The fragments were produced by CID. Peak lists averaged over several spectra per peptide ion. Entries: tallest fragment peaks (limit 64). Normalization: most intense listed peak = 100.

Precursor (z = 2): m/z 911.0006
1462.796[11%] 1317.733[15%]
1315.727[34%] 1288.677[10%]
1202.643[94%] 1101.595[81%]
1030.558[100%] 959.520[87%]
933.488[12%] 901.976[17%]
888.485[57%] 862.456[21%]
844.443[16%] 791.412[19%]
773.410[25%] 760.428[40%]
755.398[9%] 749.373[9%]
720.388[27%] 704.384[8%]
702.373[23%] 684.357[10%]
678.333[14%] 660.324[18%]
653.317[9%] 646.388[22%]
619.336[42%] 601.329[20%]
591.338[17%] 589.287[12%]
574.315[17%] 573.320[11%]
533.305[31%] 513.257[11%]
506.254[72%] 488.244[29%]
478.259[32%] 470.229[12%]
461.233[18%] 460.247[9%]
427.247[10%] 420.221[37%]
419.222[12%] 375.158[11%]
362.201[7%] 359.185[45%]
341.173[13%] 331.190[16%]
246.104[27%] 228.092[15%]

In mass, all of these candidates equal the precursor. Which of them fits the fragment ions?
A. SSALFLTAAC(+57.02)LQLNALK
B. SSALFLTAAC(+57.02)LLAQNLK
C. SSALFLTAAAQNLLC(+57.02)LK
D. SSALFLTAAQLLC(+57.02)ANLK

Selected: C, SSALFLTAAAQNLLC(+57.02)LK. Match counts for b and y ions: 13 for A, 14 for B, 20 for C and 13 for D.

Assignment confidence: 99%
Peak assignments: 228.09: b3-H2O | 246.10: b3 | 331.19: a4 | 341.17: b4-H2O | 359.19: b4 | 362.20: FLT internal | 419.22: SALF internal | 420.22: y3 | 478.26: a5 | 488.24: b5-H2O | 506.25: b5 | 533.31: y4 | 591.34: a6 | 601.33: b6-H2O | 619.34: b6 | 646.39: y5 | 702.37: b7-H2O | 720.39: b7 | 760.43: y6 | 773.41: b8-H2O | 791.41: b8 | 844.44: b9-H2O | 862.46: b9 | 888.49: y7 | 901.98: precursor-H2O²⁺ | 933.49: b10 | 959.52: y8 | 1030.56: y9 | 1101.60: y10 | 1202.64: y11 | 1288.68: b13 | 1315.73: y12 | 1462.80: y13